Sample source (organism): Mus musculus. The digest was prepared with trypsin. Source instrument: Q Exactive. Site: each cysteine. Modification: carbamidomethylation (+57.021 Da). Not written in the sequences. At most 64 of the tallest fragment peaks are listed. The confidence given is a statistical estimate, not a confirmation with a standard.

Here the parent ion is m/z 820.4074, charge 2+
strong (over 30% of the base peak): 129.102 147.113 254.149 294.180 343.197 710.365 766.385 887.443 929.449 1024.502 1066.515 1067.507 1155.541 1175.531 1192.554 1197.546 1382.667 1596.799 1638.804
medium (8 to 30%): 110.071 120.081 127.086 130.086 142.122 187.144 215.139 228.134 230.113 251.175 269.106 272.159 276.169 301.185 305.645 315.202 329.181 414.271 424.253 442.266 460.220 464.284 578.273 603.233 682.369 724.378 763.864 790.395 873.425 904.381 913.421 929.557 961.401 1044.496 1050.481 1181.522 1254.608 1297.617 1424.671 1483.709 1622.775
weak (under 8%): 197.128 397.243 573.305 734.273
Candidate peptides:
1. LTGAVMHYGNMK(ac)FK via the M+1 peak - 0.99
Molecular formula: C74H115N19O19S2
Calculated mass: 1637.8058 Da
Bonds covered: 11 of 13
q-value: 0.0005
Precursor neutral mass: 1638.800 Da (M+1 peak)
Peak assignments:
y1	147.113
y2	294.180
y3	464.284
y6	766.385
y7	929.449
y8	1066.515
y9	1197.546
y12	1424.671
b2	215.139
b3	272.159
b4	343.197
b5	442.266
b6	573.305
b7	710.365
b8	873.425
b10	1044.496
b11	1175.531
y1-H2O	129.102
y1-NH3	130.086
y2-H2O	276.169
b2-H2O	197.128
b3-H2O	254.149
b5-H2O	424.253
a2	187.144
a4	315.202
a5	414.271
a7	682.369
p	1638.804
internal-GAV	228.134
internal-TGA	230.113
internal-MH	269.106
internal-TGAV	329.181
imm(H)	110.071
imm(F)	120.081